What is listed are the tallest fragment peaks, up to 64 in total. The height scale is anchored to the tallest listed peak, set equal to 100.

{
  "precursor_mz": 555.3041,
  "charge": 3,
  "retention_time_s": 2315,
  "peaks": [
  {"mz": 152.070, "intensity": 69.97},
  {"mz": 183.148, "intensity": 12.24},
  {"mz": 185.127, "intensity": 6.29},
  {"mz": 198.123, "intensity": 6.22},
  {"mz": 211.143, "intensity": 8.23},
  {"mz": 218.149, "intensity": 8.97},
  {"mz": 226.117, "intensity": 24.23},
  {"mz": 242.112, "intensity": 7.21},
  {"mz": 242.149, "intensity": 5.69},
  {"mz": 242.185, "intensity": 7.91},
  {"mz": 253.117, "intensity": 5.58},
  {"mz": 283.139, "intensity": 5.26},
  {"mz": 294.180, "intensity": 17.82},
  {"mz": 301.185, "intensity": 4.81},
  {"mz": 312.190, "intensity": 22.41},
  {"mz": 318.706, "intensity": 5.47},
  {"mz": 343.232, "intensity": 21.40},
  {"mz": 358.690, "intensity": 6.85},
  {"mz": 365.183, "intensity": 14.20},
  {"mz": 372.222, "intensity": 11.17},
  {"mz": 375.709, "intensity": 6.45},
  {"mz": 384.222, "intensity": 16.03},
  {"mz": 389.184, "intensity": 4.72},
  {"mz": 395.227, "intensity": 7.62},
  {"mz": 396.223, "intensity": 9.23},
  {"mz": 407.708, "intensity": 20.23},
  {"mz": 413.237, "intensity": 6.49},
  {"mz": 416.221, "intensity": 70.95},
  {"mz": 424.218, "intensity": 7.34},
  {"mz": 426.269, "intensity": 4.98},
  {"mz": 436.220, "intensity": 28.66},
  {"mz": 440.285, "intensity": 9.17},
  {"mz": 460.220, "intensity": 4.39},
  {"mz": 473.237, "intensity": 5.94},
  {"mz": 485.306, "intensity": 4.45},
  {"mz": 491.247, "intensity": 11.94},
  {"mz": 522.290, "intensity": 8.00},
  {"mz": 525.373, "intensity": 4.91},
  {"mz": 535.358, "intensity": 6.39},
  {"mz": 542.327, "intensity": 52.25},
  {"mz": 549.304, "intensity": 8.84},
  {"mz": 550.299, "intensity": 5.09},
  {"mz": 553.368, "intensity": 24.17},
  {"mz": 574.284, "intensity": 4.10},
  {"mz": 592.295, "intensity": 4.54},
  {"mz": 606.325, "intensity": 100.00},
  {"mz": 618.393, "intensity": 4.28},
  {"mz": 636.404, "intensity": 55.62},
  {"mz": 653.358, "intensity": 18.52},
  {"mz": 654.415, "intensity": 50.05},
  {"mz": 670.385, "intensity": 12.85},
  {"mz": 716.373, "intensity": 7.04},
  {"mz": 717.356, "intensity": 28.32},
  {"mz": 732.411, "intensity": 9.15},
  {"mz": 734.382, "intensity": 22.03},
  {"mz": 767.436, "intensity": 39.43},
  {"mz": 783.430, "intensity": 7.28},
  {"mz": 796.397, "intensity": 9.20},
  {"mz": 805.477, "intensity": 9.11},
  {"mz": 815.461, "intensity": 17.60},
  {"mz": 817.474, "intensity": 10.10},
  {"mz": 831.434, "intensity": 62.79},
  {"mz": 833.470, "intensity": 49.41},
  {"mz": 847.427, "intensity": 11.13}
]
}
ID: unknown
Neutral mass: 1662.890 Da

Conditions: Taxonomy: Mus musculus. The study asks how the Rac-GEF Tiam1 controls neutrophil adhesion, migration and effector responses. Proteins binding nucleotide-free GST-Rac1-G15A were pulled down from fMLP-stimulated wild type and Tiam1 knockout mouse neutrophils and identified by mass spectrometry. Conditions of this sample: material: neutrophils; treatment: fMLP; bait GST-Rac1-G15A; extract: GST-Rac1-G15A pull-down, high-pH reversed-phase fractions. The digest was prepared with trypsin. Setup: Orbitrap Fusion Lumos, HCD.